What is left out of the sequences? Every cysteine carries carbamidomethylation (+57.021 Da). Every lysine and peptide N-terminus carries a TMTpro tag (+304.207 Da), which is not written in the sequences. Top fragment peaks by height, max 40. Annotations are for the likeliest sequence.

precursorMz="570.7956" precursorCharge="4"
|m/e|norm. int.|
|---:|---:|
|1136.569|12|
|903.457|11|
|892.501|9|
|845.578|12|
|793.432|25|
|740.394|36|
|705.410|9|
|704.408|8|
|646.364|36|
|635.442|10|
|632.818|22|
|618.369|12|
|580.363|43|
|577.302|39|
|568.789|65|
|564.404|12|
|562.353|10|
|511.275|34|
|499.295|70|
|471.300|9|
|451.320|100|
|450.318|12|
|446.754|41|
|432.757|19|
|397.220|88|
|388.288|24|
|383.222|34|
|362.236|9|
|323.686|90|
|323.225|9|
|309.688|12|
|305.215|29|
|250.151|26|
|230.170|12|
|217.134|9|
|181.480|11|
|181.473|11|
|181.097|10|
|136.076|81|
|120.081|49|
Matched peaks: 451.32 -> y1 +K; 580.36 -> y2 +E; 740.39 -> y3 +C; 903.46 -> y4 +Y; 362.24 -> b1 +G; 499.30 -> b2 +H; 250.15 -> b2(2+); 646.36 -> b3 +F; 323.69 -> b3(2+); 793.43 -> b4 +F; 397.22 -> b4(2+); 892.50 -> b5 +V; 446.75 -> b5(2+); 511.28 -> b6(2+) +E; 1136.57 -> b7 +D; 568.79 -> b7(2+); 632.82 -> b8(2+) +Q; 562.35 -> y2-H2O; 471.30 -> a2; 618.37 -> a3; 120.08 -> F immonium; 136.08 -> Y immonium; 305.22 -> whole tag
Match: GHFFVEDQIYCEK
Confidence: secure
Modified residues: only the fixed ones; Chemical formula: C92[13C]14H156N20[15N]4O29S; Theoretical neutral mass: 2279.1542 Da; Precursor error: -0.4 ppm; Bonds covered: 12 of 12; Order not shown by the fragments: none

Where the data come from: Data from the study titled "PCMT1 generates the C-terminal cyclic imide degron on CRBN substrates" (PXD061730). The study covers Homo sapiens and Mus musculus. Conditions of this sample: run type: fraction series; material: hippocampus; tmt channels: wild type and Crbn knockout mice (4 each); fraction: 7. The digesting enzyme was trypsin. Instrument used: Orbitrap Eclipse. Fragmentation used: HCD.